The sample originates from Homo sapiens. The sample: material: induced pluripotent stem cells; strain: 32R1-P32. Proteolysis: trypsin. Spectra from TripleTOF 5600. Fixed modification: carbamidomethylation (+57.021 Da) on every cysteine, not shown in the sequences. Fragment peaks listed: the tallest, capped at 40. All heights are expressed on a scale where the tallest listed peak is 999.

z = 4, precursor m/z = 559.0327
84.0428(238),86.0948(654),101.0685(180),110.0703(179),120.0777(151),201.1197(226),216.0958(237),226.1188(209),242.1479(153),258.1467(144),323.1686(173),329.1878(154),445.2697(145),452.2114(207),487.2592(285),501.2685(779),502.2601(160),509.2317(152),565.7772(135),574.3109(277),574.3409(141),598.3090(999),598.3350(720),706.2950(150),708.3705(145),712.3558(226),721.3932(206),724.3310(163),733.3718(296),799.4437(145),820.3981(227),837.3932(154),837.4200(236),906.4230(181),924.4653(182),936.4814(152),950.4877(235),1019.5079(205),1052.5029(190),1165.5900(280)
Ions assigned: y4+ 501.2685; y5+ 598.3090; y6+ 712.3558; b2+ 201.1197; b3+ 329.1878; b7+ 837.4200; b8+ 950.4877; b10+ 1165.5900; y2-H2O+ 258.1467; b7-NH3+ 820.3981; b9-H2O+ 1019.5079; internal SQ 216.0958; internal PQ 226.1188; internal QL 242.1479; internal PPQ 323.1686; internal PPQE 452.2114; internal LEEH 509.2317; immonium E-H2O 84.0428; immonium L/I 86.0948; immonium H 110.0703
Leading candidate: LSQLEEHLSQLQDNPPQEK
Probability correct: 90%
Molecular formula: C95H153N27O35 | Calculated monoisotopic mass: 2232.1022 Da | Intensity explained: 59% | Bond coverage: 8 of 18 | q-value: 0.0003 | Protein match: Nuclear mitotic apparatus protein 1 (NUMA1, Q14980) | Neutral mass: 2232.102 Da | Order not fixed by the main ion series: L1-S2, L4-H7, S9-Q10, L11-D13, P16-K19